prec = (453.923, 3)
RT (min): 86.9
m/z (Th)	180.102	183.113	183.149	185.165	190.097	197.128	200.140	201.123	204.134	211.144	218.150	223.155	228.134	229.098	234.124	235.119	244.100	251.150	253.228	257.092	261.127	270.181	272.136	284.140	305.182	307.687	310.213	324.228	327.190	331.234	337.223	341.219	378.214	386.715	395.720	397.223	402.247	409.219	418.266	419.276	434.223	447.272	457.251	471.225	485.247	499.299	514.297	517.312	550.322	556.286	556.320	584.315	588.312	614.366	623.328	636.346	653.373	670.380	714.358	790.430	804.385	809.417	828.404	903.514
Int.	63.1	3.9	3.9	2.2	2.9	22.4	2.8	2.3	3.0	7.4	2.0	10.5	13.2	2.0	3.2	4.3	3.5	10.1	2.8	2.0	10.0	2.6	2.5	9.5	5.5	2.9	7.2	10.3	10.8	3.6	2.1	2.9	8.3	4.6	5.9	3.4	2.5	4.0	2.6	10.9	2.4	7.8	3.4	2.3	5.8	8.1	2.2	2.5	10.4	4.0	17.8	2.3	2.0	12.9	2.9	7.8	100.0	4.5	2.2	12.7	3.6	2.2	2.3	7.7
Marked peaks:
y3 402.25
y4 499.30
y5 556.32
y6 653.37
y6^2 327.19
y7 790.43
y7^2 395.72
y8 903.51
y10^2 550.32
b2 261.13
b4 457.25
y2-NH3 272.14
y6-NH3 636.35
b2-CH4SO 197.13
b11-H2O^2 584.32
int PVL 310.21
int PVLH 447.27
Possible peptides:
* LM[+15.9949]PVLHPGPINR	0.99
Modifications: oxidation on M2 | Elemental formula: C61H102N18O15S | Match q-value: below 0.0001 | Protein: Aspartate carbamoyltransferase catalytic subunit (pyrB, Q8KBI7) | Position in protein: 254-265 | Organism: Chlorobaculum tepidum | Measured neutral mass: 1358.747 Da

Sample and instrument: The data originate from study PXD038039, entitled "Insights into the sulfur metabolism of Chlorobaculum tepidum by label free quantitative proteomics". The sample was taken from Chlorobaculum tepidum TLS. The peptides result from digestion with trypsin. The fragmentation method was HCD.